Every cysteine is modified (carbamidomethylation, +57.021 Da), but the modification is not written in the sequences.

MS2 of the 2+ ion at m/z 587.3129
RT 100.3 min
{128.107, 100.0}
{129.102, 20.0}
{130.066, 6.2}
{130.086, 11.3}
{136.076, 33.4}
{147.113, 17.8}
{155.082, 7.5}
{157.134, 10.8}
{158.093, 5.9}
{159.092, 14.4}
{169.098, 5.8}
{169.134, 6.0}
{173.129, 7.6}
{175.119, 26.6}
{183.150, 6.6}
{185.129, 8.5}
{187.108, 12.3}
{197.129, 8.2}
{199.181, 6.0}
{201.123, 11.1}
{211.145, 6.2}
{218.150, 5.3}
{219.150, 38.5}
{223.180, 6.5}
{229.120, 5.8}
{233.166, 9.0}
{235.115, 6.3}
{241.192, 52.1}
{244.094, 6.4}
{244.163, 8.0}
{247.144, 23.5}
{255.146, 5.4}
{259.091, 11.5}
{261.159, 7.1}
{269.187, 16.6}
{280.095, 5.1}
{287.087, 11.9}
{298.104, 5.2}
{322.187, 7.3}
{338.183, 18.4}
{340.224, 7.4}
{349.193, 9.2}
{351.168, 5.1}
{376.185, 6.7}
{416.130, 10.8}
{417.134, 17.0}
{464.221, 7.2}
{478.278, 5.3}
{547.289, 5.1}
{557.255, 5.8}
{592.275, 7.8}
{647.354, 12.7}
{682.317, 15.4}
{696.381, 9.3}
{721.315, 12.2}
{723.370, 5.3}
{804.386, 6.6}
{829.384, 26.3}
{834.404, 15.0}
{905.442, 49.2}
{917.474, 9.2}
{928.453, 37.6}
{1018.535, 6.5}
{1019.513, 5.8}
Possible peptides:
- (ac)-LIALEQDMAK, probability 80%
- none of these, probability 20%
Fragment matches: a1 128.107 | y1-H2O 129.102 | y1-NH3 130.086 | y1 147.113 | y2-NH3 201.123 | y2 218.150 | a2 241.192 | b2 269.187 | b3 340.224 | y3 349.193 | y4 464.221 | y5 592.275 | y6 721.315 | y7 834.404 | y8 905.442 | y9 1018.535

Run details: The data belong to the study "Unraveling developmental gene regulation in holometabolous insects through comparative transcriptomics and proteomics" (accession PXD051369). This one is from Bombyx mori. Sample details: material: whole animal; time: egg, freshly laid (white); stage: egg. The enzyme used for digestion was trypsin. The measurements used Orbitrap Exploris 480 as the mass spectrometer and HCD for fragmentation.